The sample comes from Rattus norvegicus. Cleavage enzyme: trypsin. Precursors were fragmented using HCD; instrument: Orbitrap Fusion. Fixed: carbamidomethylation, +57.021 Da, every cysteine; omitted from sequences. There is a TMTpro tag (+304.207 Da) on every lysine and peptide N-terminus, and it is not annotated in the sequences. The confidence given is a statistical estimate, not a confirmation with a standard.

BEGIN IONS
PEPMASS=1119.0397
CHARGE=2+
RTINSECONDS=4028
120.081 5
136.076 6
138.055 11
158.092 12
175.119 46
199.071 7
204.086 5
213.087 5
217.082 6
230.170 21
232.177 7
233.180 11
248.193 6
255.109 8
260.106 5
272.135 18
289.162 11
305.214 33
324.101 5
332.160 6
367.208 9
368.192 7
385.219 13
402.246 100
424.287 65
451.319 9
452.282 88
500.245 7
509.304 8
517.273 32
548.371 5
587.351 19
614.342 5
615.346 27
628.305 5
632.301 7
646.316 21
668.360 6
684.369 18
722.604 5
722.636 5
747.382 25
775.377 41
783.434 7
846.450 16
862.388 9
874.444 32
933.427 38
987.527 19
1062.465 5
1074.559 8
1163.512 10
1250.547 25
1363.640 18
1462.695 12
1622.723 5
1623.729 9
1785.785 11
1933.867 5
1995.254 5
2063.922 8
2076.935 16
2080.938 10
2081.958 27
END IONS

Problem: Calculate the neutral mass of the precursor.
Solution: The calculation (m/z − 1.00728) × 2 returns 2236.065 Da.

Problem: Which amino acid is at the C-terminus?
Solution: Arginine (R).

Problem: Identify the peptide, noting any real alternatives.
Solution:
  FYCVLSTEASEEDLNR (99%)

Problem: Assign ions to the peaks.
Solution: 120.081 [imm(F)], 136.076 [imm(Y)], 158.092 [y1-17], 175.119 [y1], 199.071 [internal SE-18], 217.082 [internal SE], 260.106 [internal CV], 272.135 [y2-17], 289.162 [y2], 305.214 [intact tag], 324.101 [internal YC], 385.219 [y3-17], 402.246 [y3], 424.287 [a1], 452.282 [b1], 500.245 [y4-17], 517.273 [y4], 587.351 [a2], 615.346 [b2], 628.305 [y5-18], 646.316 [y5], 747.382 [a3], 775.377 [b3], 846.450 [a4], 862.388 [y7], 874.444 [b4], 933.427 [y8], 987.527 [b5], 1062.465 [y9], 1074.559 [b6], 1163.512 [y10], 1250.547 [y11], 1363.640 [y12], 1622.723 [y14], 1785.785 [y15]

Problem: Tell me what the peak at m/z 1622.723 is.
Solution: The peak at m/z 1622.723 is y14: the last 14 residues (CVLSTEASEEDLNR), charge 1+.